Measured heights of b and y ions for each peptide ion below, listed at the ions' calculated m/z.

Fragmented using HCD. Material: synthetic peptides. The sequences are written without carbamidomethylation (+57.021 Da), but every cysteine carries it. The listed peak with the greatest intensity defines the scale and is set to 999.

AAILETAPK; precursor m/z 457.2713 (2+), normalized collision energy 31
143.081 500 b2+; 147.113 211 y1+; 244.166 999 y2+; 256.166 183 b3+; 273.150 47 y5++;
315.203 220 y3+; 329.692 24 y6++; 416.250 371 y4+; 498.292 318 b5+; 545.293 569 y5+;
658.377 858 y6+; 771.461 423 y7+; 842.498 87 y8+

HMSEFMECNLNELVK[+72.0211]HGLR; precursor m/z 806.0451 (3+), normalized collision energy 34
175.119 318 y1+; 241.645 101 y4++; 269.107 634 b2+; 288.203 82 y2+; 341.703 93 y5++;
345.224 478 y3+; 356.139 67 b3+; 382.149 53 b6++; 391.238 52 y6++; 446.670 91 b7++;
447.780 72 y7++; 482.283 664 y4+; 485.181 196 b4+; 512.301 17 y8++; 569.322 67 y9++;
625.864 33 y10++; 632.250 456 b5+; 682.399 938 y5+; 682.886 31 y11++; 763.290 497 b6+;
781.468 839 y6+; 892.333 524 b7+; 894.552 688 y7+; 1023.595 541 y8+; 1137.637 999 y9+;
1250.722 214 y10+; 1364.765 148 y11+

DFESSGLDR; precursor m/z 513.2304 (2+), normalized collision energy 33
175.119 999 y1+; 263.103 556 b2+; 403.230 213 y3+; 460.251 114 y4+; 547.283 184 y5+;
634.315 431 y6+; 763.358 391 y7+

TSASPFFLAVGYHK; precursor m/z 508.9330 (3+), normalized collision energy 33
147.113 376 y1+; 189.087 422 b2+; 284.172 599 y2+; 504.257 581 y4+; 589.821 490 y10++;
591.277 102 b6+; 603.325 626 y5+; 674.362 999 y6+; 738.346 157 b7+; 787.446 772 y7+;
934.515 807 y8+; 1081.583 405 y9+; 1178.636 215 y10+

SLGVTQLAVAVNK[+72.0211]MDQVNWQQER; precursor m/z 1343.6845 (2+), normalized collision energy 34
175.119 786 y1+; 201.123 597 b2+; 258.145 744 b3+; 560.279 446 y4+; 699.404 290 b7+;
746.358 417 y5+; 770.441 293 b8+; 860.401 945 y6+; 959.469 384 y7+; 1087.528 999 y8+;
1202.555 548 y9+; 1333.595 576 y10+; 1533.711 341 y11+; 1647.754 937 y12+; 1746.823 462 y13+;
1817.860 993 y14+; 1916.928 555 y15+; 1987.965 842 y16+

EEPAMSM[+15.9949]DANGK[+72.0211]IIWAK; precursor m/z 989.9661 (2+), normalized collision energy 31
147.113 452 y1+; 218.150 511 y2+; 259.092 301 b2+; 356.145 68 b3+; 404.229 999 y3+;
427.182 87 b4+; 517.313 438 y4+; 558.223 90 b5+; 630.397 103 y5+; 645.255 115 b6+;
792.290 27 b7+; 860.923 398 y15++; 887.535 74 y7+; 907.317 40 b8+; 978.354 42 b9+;
1001.578 171 y8+; 1072.615 274 y9+; 1149.419 50 b11+; 1187.642 46 y10+; 1421.709 49 y12+;
1552.750 95 y13+; 1623.787 56 y14+

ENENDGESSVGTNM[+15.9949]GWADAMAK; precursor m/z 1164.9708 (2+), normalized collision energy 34
147.113 220 y1+; 218.150 563 y2+; 244.093 302 b2+; 349.190 485 y3+; 420.228 425 y4+;
535.254 349 y5+; 606.292 587 y6+; 849.392 447 y8+; 1268.540 999 y12+

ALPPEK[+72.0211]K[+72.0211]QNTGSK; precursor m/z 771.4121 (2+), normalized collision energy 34
147.113 31 y1+; 185.128 27 b2+; 234.145 30 y2+; 282.181 5 b3+; 291.166 48 y3+;
392.214 32 y4+; 417.719 2 y7++; 506.257 27 y5+; 517.777 7 y8++; 582.299 4 y9++;
630.825 244 y10++; 634.315 33 y6+; 679.352 999 y11++; 834.432 47 y7+; 908.509 1 b7+;
1034.548 48 y8+; 1163.590 43 y9+; 1260.643 150 y10+; 1357.696 91 y11+

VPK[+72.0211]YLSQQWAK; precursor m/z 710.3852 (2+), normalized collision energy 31
147.113 239 y1+; 197.128 134 b2+; 218.150 91 y2+; 337.200 9 b5++; 397.245 272 b3+;
404.229 97 y3+; 532.288 42 y4+; 560.308 80 b4+; 612.325 40 y9++; 660.851 999 y10++;
747.378 250 y6+; 760.424 31 b6+; 860.462 162 y7+; 1016.541 80 b8+; 1023.526 339 y8+;
1223.642 168 y9+; 1320.695 9 y10+

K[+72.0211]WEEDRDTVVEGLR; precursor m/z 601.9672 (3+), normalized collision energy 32
175.119 440 y1+; 288.203 34 y2+; 345.224 84 y3+; 387.203 106 b2+; 444.743 24 y8++;
474.267 124 y4+; 516.245 75 b3+; 522.793 82 y9++; 566.749 58 b8++; 573.336 146 y5+;
580.307 91 y10++; 616.283 24 b9++; 644.828 147 y11++; 665.817 20 b10++; 672.404 11 y6+;
709.350 999 y12++; 773.452 29 y7+; 802.389 575 y13++; 888.479 9 y8+; 1132.491 34 b8+;
1231.559 4 b9+

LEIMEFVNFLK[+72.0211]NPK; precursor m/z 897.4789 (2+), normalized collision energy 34
147.113 312 y1+; 243.134 999 b2+; 244.166 339 y2+; 356.218 240 b3+; 358.208 330 y3+;
558.325 246 y4+; 671.409 152 y5+; 818.477 134 y6+; 932.520 341 y7+; 1031.588 313 y8+;
1178.657 368 y9+; 1307.699 255 y10+; 1438.740 144 y11+

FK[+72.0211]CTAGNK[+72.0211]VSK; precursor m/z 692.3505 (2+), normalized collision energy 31
147.113 95 y1+; 234.145 265 y2+; 333.213 118 y3+; 348.192 999 b2+; 388.219 8 y7++;
438.743 3 y8++; 533.329 89 y4+; 575.782 6 b9++; 609.270 2 b4+; 647.372 55 y5+;
704.394 420 y6+; 737.329 20 b6+; 775.431 370 y7+; 876.479 544 y8+

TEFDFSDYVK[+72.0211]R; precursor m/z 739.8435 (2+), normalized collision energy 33
175.119 279 y1+; 231.098 999 b2+; 375.235 290 y2+; 378.166 51 b3+; 474.303 161 y3+;
493.193 125 b4+; 637.367 546 y4+; 727.293 24 b6+; 752.394 323 y5+; 839.426 899 y6+;
986.494 751 y7+; 1101.521 736 y8+; 1248.589 810 y9+